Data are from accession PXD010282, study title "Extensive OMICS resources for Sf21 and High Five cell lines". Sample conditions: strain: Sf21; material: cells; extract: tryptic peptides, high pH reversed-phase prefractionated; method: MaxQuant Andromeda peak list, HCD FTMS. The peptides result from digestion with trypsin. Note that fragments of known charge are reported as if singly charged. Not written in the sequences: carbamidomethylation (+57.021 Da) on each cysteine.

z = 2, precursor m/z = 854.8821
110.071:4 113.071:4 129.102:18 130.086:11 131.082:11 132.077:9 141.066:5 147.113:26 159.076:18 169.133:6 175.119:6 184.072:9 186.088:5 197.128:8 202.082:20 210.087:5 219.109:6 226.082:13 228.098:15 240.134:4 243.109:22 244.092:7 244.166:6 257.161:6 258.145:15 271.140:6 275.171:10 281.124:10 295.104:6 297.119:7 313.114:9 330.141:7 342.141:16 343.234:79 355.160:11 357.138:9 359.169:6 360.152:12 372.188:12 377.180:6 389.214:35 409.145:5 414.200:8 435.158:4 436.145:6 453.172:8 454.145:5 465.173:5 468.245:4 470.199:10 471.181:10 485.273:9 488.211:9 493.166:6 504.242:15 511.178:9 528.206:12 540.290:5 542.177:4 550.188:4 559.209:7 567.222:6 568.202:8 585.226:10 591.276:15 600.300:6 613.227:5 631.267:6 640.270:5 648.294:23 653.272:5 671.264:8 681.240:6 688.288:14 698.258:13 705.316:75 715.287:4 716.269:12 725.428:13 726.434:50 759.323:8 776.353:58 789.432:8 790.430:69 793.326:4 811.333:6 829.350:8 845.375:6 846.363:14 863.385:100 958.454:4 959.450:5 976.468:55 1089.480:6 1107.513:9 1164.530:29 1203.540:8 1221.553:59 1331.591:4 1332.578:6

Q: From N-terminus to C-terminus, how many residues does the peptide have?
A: Its length is 18 residues.

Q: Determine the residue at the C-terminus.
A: The residue is lysine (K).

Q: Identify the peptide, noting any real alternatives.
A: GTSNQGGMLSAGGSDNQK
Match confidence: 0.99

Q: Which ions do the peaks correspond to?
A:
129.102 y1-H2O
130.086 y1-NH3
131.082 a2
141.066 b2-H2O
147.113 y1
159.076 b2
184.072 int SN-H2O
186.088 int QG
202.082 int SN
228.098 b3-H2O
243.109 int NQ
257.161 y2-H2O
258.145 y2-NH3
275.171 y2
330.141 int SNQ
342.141 b4-H2O
360.152 b4
372.188 y3-NH3
389.214 y3
470.199 b5-H2O
471.181 b5-NH3
488.211 b5
504.242 y4
528.206 b6-NH3
585.226 b7-NH3
591.276 y5
631.267 y6-NH3
648.294 y6
688.288 y7-NH3
705.316 y7
715.287 b8-H2O
716.269 b8-NH3
759.323 y8-NH3
776.353 y8
829.350 b9-NH3
845.375 y9-H2O
863.385 y9
958.454 y10-H2O
959.450 y10-NH3
976.468 y10
1107.513 y11
1164.530 y12
1203.540 y13-H2O
1221.553 y13
1331.591 y14-H2O
1332.578 y14-NH3

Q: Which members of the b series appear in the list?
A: b2, b4 and b5.

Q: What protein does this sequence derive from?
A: E3 SUMO-protein ligase RanBP2 (LOC118263103, A0A9R0EG43, Spodoptera frugiperda), residues 2483 to 2500; number of other genes with the same peptide: 1.

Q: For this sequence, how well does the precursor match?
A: Referenced to the computed m/z of 854.8814, the error is +0.8 ppm.

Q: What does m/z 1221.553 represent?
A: The peak at m/z 1221.553 is y13: the last 13 residues (GGMLSAGGSDNQK), charge 1+.